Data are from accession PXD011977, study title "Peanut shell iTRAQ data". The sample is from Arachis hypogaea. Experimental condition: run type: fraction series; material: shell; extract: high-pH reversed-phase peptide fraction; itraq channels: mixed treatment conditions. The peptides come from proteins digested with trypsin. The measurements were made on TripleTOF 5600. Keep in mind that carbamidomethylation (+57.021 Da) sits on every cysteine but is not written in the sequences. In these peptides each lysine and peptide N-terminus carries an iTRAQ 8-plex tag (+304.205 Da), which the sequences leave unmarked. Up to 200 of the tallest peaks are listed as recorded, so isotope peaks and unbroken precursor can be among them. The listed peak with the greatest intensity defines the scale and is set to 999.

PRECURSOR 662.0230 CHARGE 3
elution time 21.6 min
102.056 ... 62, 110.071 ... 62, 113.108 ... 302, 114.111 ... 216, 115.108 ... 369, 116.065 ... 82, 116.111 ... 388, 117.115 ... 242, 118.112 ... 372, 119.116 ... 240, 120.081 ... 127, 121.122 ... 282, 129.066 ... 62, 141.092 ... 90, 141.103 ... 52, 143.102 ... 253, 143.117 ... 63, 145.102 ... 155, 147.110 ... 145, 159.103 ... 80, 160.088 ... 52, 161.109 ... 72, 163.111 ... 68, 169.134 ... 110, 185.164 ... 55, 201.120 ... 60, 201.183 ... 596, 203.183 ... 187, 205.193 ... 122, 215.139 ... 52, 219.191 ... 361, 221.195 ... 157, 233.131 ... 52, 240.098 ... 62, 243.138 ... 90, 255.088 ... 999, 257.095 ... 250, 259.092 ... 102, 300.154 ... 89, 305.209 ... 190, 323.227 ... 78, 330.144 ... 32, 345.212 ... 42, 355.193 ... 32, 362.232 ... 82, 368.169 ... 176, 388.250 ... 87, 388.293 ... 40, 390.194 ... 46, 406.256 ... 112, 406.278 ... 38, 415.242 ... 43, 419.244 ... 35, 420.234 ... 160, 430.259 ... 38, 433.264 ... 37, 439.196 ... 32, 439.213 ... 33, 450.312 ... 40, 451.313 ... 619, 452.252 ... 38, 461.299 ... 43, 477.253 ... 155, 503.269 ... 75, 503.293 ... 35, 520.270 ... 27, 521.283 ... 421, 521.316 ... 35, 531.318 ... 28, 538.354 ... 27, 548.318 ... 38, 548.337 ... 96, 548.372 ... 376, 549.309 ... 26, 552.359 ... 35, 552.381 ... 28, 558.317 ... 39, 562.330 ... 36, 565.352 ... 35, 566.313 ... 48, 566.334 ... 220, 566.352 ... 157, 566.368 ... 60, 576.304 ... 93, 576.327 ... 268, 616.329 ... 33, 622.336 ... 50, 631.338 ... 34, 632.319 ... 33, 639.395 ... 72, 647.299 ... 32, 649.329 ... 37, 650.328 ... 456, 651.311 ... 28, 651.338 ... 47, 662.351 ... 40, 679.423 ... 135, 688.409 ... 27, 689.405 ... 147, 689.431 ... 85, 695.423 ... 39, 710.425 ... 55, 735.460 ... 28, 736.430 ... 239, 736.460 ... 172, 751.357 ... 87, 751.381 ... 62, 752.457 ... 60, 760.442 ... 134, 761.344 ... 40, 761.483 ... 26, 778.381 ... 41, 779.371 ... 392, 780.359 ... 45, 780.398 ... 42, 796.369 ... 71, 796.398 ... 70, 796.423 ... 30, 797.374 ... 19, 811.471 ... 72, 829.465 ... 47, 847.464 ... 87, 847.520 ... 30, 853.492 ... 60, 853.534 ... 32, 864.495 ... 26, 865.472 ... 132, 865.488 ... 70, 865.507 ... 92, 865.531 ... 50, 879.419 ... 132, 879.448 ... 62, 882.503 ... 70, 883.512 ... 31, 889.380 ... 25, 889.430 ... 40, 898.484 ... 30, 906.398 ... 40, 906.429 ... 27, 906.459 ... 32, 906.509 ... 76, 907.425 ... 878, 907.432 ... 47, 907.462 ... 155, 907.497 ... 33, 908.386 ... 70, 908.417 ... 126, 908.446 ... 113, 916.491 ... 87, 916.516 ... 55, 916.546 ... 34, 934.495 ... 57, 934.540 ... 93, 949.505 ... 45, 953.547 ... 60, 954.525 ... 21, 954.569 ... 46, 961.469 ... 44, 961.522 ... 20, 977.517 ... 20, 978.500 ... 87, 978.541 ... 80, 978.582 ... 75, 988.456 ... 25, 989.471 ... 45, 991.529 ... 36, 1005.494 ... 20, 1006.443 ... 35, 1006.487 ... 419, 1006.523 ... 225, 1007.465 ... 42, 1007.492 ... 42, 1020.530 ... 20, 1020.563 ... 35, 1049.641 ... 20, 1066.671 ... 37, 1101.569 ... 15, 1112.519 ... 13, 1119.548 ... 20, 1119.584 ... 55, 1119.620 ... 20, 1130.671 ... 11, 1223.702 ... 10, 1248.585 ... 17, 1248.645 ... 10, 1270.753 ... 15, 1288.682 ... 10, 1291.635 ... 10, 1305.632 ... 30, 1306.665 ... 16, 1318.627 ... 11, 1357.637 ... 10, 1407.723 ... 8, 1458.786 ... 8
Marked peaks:
reporter 113.108
reporter 114.111
reporter 115.108
reporter 116.111
reporter 117.115
reporter 118.112
reporter 119.116
reporter 121.122
internal-IEG 300.154
whole tag 305.209
b1 406.256
y1 451.313
b2-H2O 503.269
b2 521.283
y2-H2O 548.337
y2-NH3 549.309
y2 566.352
a3 622.336
b3-H2O 632.319
b3 650.328
y3 679.423
y4 736.460
a4 751.381
b4 779.371
y5-H2O 847.464
y5 865.488
b5-H2O 889.430
b5 907.432
a6 978.500
y6 978.582
b6-NH3 989.471
b6 1006.487
b6 M+1 1007.492
b7-H2O 1101.569
b7 1119.584
b8 1248.645
b9 1305.632
Top hit: TDEEQVIEGLDK (99%)
Mods: only the fixed ones; Chemical formula: C71[13C]14H142N20[15N]2O31; Calculated mass: 1983.0622 Da; Precursor mass error: -7.6 ppm; Residues the ladder does not order: none